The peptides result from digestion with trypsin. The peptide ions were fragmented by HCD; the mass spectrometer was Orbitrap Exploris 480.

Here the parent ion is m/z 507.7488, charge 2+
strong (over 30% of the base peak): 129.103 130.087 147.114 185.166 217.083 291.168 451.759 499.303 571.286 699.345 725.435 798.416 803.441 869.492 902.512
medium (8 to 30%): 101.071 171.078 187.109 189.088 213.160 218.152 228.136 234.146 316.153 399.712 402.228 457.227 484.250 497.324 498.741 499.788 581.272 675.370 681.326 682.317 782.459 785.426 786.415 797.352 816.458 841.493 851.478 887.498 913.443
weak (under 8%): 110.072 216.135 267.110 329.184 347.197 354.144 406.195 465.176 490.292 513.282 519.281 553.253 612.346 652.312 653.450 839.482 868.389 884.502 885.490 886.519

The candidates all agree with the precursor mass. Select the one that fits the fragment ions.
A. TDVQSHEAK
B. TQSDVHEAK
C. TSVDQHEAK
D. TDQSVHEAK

Option: A; peptide: TDVQSHEAK. Match counts for b and y ions: 14 for A, 8 for B, 9 for C and 11 for D.

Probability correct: 99%
Fragment matches: immonium Q (101.071), immonium H (110.072), y1-H2O (129.103), y1-NH3 (130.087), y1 (147.114), a2 (189.088), b2 (217.083), y2 (218.152), b3 (316.153), y3-H2O (329.184), y3 (347.197), internal SHE (354.144), y7++ (399.712), y8++ (457.227), y4 (484.250), prec-H2O++ (498.741), y5 (571.286), y6-NH3 (682.317), y6 (699.345), b7 (797.352), y7 (798.416), b8 (868.389), y8 (913.443)